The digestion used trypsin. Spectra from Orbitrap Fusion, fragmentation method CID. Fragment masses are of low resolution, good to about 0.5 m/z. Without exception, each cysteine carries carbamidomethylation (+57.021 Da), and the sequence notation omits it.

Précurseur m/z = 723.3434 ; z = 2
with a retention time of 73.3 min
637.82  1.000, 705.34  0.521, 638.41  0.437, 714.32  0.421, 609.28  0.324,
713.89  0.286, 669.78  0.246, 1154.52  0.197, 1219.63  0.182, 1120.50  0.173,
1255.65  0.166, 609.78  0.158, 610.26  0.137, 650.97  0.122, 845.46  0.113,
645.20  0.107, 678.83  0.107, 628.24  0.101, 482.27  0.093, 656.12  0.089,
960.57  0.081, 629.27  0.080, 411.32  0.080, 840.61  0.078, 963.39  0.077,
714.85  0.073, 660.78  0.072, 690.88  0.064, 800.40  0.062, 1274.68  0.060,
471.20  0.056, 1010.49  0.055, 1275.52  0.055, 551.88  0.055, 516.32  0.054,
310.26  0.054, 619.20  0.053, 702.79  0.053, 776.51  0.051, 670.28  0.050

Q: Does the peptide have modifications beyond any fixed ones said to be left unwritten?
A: None to report.

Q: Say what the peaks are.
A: 705.34 y6, 776.51 y7, 1120.50 y10, 1219.63 y11, 670.28 b6, 1154.52 b10, 1255.65 b11, 678.83 b12(2+), 551.88 y10-H2O(2+), 714.32 precursor-H2O(2+)

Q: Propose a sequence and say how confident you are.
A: LLVDNDAHFETTA (secure, 99%)

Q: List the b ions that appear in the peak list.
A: b6, b10, b11 and b12.

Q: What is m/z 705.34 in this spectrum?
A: m/z 705.34 is identified as y6, representing the last 6 residues (HFETTA), charge 1+.

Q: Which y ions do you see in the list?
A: y6, y7, y10 and y11.

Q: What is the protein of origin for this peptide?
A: Glycolipid transfer protein domain-containing protein (AB1Y20_009221, A0AB34K0U5), residues 198 to 210.